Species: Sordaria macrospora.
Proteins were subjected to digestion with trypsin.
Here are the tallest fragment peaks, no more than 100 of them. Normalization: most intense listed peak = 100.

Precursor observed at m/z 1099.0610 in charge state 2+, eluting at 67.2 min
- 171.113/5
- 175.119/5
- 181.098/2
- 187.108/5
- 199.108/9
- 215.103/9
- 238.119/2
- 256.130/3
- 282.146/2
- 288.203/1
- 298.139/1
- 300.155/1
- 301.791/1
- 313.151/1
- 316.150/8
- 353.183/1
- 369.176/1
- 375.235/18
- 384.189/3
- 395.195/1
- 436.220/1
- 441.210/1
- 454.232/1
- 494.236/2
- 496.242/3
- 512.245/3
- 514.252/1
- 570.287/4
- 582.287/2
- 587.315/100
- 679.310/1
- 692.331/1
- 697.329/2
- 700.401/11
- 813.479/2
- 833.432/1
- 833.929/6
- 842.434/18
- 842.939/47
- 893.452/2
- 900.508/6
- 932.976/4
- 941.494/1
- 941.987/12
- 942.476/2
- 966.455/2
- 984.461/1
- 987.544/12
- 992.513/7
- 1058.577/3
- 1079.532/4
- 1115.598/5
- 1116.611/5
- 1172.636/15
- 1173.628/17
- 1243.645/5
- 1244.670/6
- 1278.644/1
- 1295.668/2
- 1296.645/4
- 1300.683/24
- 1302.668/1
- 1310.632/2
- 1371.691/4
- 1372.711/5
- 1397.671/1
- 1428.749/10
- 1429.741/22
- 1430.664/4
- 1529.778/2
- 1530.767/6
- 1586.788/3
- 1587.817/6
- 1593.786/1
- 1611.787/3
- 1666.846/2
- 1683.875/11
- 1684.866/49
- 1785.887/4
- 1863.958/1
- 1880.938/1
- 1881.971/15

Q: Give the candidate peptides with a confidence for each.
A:
1. DVTPTPGTGAGAGGASSLIPDSIR, probability 99%

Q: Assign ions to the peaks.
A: 175.119 [y1 +R] | 288.203 [y2 +I] | 375.235 [y3 +S] | 587.315 [y5 +PD] | 700.401 [y6 +I] | 813.479 [y7 +L] | 900.508 [y8 +S] | 987.544 [y9 +S] | 1058.577 [y10 +A] | 1115.598 [y11 +G] | 1172.636 [y12 +G] | 1243.645 [y13 +A] | 1300.683 [y14 +G] | 1428.749 [y16 +GA] | 1529.778 [y17 +T] | 1586.788 [y18 +G] | 1683.875 [y19 +P] | 842.434 [y19^2+] | 1881.971 [y21 +PT] | 941.494 [y21^2+] | 215.103 [b2 +DV] | 316.150 [b3 +T] | 514.252 [b5 +PT] | 570.287 [y5-NH3] | 1666.846 [y19-NH3] | 833.432 [y19-H2O^2+] | 833.929 [y19-NH3^2+] | 1863.958 [y21-H2O] | 932.976 [y21-NH3^2+] | 298.139 [b3-H2O] | 395.195 [b4-H2O] | 496.242 [b5-H2O] | 187.108 [a2] | 171.113 [int TP-CO] | 181.098 [int TP-H2O] | 199.108 [int TP] | 238.119 [int TPG-H2O] | 256.130 [int TPG] | 282.146 [int TPT-H2O] | 300.155 [int TPT] | 313.151 [int PGTG] | 353.183 [int PTPG] | 384.189 [int PGTGA] | 441.210 [int PGTGAG] | 454.232 [int PTPGT]

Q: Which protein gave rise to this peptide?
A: Protein YOP1 (SMACR_00728, A0A8S9A0F6), residues 219 to 242.